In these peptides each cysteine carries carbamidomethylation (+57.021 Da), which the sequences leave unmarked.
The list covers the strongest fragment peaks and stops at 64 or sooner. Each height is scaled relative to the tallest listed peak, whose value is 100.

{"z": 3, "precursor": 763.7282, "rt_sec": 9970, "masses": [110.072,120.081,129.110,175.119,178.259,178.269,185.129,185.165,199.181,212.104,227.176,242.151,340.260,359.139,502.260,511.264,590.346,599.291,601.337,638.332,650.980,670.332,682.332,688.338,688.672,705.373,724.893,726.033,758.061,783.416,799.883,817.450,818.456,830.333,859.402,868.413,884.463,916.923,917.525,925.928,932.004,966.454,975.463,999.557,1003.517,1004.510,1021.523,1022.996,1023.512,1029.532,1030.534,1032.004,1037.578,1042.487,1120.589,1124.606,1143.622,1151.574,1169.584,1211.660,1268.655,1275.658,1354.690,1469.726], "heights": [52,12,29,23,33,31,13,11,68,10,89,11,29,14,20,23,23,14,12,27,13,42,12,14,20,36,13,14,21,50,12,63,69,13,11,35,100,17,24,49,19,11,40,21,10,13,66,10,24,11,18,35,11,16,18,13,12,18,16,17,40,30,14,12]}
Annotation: 110.072 = imm. H; 120.081 = imm. F; 175.119 = y1; 185.129 = int LA; 199.181 = a2; 227.176 = b2; 340.260 = b3; 502.260 = y8-H2O^2; 511.264 = y8^2; 599.291 = y4; 670.332 = y5; 688.338 = y17^3; 688.672 = y17^3 iso1; 726.033 = y18^3; 783.416 = y6; 799.883 = y13^2; 859.402 = y14-H2O^2; 868.413 = y14^2; 884.463 = y7; 916.923 = y15-H2O^2; 925.928 = y15^2; 966.454 = y16-H2O^2; 975.463 = y16^2; 1003.517 = y8-H2O; 1004.510 = b9-H2O; 1021.523 = y8; 1022.996 = y17-H2O^2; 1032.004 = y17^2; 1120.589 = y9; 1151.574 = b10-H2O; 1169.584 = b10; 1268.655 = b11; 1354.690 = y11; 1469.726 = y12
Match: ILLVDHEDSFVHTLANYFR [0.99]
Mods: none
Molecular formula: C106H157N27O30
Theoretical neutral mass: 2288.1590 Da
Matched intensity: 60%
Protein match: Anthranilate synthase (trpE, Q2K5P4)
Location: 531-549
Residues whose order the peaks leave open: S9-F10, N16-F18

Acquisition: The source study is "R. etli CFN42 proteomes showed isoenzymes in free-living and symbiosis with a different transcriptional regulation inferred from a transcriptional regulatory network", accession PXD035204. The sample analysed here came from Rhizobium etli CFN 42. Experimental condition: strain: CFN42; material: free-living cells; setting: free-living culture; time: 6 h growth; medium: minimal medium with ammonium chloride and succinate. The proteins had been digested by trypsin. Acquired on LTQ with HCD.